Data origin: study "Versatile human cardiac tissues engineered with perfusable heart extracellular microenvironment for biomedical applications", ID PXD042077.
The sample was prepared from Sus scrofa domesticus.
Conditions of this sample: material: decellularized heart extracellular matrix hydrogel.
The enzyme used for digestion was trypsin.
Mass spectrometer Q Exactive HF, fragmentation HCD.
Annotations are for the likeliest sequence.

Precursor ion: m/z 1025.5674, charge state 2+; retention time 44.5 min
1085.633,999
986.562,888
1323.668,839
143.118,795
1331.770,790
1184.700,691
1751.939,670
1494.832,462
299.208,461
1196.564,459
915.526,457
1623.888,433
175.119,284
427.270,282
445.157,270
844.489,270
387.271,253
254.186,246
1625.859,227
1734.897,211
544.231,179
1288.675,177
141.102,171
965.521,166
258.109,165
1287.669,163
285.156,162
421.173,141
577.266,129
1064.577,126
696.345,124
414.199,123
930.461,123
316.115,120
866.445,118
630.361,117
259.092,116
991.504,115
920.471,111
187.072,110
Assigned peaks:
m/z 143.12: a_1+
m/z 175.12: y_1+
m/z 258.11: internal-QE
m/z 299.21: b_2+
m/z 387.27: y_3+
m/z 421.17: internal-QEY
m/z 427.27: b_3+
m/z 630.36: y_5+
m/z 844.49: y_7+
m/z 866.45: b_6+
m/z 915.53: y_8+
m/z 965.52: b_7+
m/z 986.56: y_9+
m/z 1064.58: b_8+
m/z 1085.63: y_10+
m/z 1184.70: y_11+
m/z 1331.77: y_12+
m/z 1494.83: y_13+
m/z 1623.89: y_14+
m/z 1734.90: y_15-NH3+
m/z 1751.94: y_15+
Possible sequences:
- (cam)-LKQEYFVVAATLQDVIR, probability 60%
- LK(cam)QEYFVVAATLQDVIR, probability 10%